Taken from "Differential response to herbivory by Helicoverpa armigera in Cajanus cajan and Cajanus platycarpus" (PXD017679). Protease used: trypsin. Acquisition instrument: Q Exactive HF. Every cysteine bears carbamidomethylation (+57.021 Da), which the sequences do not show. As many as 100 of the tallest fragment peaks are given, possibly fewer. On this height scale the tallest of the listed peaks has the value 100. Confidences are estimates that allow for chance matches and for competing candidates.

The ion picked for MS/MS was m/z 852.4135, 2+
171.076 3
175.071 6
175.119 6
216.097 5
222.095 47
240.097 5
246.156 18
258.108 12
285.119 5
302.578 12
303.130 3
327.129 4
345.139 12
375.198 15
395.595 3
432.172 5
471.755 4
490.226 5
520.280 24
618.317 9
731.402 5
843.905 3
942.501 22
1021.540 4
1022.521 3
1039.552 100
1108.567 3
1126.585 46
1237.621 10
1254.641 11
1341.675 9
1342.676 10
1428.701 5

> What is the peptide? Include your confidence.
SSTSSQSPPNIKDEAR - 99%

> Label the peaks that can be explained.
1039.552 = y9, 1126.585 = y10, 520.280 = y9^2+, 942.501 = y8, 246.156 = y2, 375.198 = y3, 345.139 = b4-H2O, 258.108 = b3-H2O, 1254.641 = y11, 1342.676 = y12 13C, 1237.621 = y11-NH3, 618.317 = y5, 1341.675 = y12, 175.071 = b2, 175.119 = y1, 216.097 = int. SQ, 432.172 = b5-H2O, 731.402 = y6, 285.119 = int. SSQ-H2O, 1428.701 = y13, 490.226 = y4, 1021.540 = y9-H2O, 471.755 = y8^2+, 1108.567 = y10-H2O, 1022.521 = y9-NH3, 303.130 = int. SSQ, 843.905 = precursor-NH3^2+

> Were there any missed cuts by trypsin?
Uncut after K12; total 1.

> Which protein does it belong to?
threonine synthase (KK1_003844, A0A151SS51), residues 35 to 50.

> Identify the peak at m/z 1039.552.
Assignment for m/z 1039.552: y9, i.e. the last 9 residues (PPNIKDEAR), charge 1+.